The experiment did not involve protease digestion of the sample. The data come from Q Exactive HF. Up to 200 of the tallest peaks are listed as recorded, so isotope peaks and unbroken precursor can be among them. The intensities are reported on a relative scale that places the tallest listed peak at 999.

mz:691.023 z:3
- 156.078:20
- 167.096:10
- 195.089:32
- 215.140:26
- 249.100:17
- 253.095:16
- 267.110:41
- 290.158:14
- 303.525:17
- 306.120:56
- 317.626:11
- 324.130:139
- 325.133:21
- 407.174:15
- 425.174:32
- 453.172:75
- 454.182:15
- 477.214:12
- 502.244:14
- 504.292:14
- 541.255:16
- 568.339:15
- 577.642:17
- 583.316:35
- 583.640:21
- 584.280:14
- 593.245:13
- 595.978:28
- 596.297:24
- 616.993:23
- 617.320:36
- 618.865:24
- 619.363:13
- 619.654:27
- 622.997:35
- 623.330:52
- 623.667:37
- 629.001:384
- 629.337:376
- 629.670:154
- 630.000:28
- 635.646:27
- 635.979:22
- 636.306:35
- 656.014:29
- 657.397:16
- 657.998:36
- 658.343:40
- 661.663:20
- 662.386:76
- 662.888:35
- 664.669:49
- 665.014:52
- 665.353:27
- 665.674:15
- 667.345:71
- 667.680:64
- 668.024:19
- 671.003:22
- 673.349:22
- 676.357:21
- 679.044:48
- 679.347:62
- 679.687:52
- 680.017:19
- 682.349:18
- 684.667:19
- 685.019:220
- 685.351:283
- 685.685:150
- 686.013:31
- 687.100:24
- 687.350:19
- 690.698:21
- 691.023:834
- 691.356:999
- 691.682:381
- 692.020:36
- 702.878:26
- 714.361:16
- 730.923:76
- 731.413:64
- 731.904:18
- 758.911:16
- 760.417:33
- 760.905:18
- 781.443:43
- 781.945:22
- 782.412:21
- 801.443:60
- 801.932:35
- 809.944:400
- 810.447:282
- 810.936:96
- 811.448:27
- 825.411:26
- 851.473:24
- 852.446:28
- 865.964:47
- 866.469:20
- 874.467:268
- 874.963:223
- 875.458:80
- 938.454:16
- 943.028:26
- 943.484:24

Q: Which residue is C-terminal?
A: It is valine (V).

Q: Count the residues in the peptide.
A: Residue count: 19.

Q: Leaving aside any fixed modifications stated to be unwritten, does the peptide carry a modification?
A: The answer is no.

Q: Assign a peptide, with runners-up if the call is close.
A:
#1 ADHEGTHSTKRGHAKSRPV	99%

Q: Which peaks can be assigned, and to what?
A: internal GH 195.089, y_2 215.140, internal HE-H2O 249.100, internal HE 267.110, b_6 2+ 306.120, b_3 324.130, b_3 M+1 325.133, a_4 425.174, b_4 453.172, y_9 2+ 504.292, y_10 2+ 568.339, y_16 3+ 583.316, y_11 2+ 618.865, y_11 2+ M+1 619.363, y_17 3+ 629.001, y_17 3+ M+1 629.337, y_17 3+ M+2 629.670, y_17 3+ M+3 630.000, y_6 657.397, y_12 2+ 662.386, y_12 2+ M+1 662.888, y_18 3+ 667.345, y_18 3+ M+1 667.680, prec-H2O 3+ 685.019, prec-H2O 3+ M+1 685.351, prec-H2O 3+ M+2 685.685, prec 3+ 691.023, prec 3+ M+1 691.356, y_13 2+ 730.923, y_14 2+ 781.443, y_14 2+ M+1 781.945, y_15-NH3 2+ 801.443, y_15 2+ 809.944, y_15 2+ M+1 810.447, y_8 851.473, y_16-NH3 2+ 865.964, y_16-NH3 2+ M+1 866.469, y_16 2+ 874.467, y_16 2+ M+1 874.963, y_16 2+ M+2 875.458